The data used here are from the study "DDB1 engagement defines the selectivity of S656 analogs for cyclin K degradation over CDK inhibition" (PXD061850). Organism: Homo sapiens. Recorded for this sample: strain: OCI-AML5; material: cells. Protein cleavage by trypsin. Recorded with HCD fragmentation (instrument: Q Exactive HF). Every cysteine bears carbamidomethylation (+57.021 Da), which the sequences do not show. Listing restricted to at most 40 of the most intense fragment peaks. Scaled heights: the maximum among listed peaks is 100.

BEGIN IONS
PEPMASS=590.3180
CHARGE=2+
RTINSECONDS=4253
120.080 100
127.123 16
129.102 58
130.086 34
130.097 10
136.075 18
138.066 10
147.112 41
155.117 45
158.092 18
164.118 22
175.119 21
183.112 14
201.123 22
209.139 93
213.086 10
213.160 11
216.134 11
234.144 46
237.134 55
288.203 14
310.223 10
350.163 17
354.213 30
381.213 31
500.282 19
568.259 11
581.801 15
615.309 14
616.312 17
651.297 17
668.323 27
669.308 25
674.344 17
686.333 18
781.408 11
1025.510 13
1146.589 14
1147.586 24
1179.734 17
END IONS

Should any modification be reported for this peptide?
Yes, the peptide carries an acetaldehyde adduct on the N-terminus.

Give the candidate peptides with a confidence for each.
1. (+26)-KSDVETIFSK, probable

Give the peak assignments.
120.080 (F immonium), 127.123 (a1), 129.102 (y1-H2O), 130.086 (y1-NH3), 147.112 (y1), 155.117 (b1), 216.134 (y2-H2O), 234.144 (y2), 381.213 (y3), 568.259 (b5-NH3), 581.801 (precursor-NH3 2+), 668.323 (b6-H2O), 669.308 (b6-NH3), 686.333 (b6), 781.408 (b7-H2O), 1025.510 (y9)

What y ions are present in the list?
y1, y2, y3 and y9.

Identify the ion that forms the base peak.
It is F immonium at m/z 120.080: the immonium ion of phenylalanine.

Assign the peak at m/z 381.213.
mz=381.213; ion=y3; description=the last 3 residues (FSK), charge 1+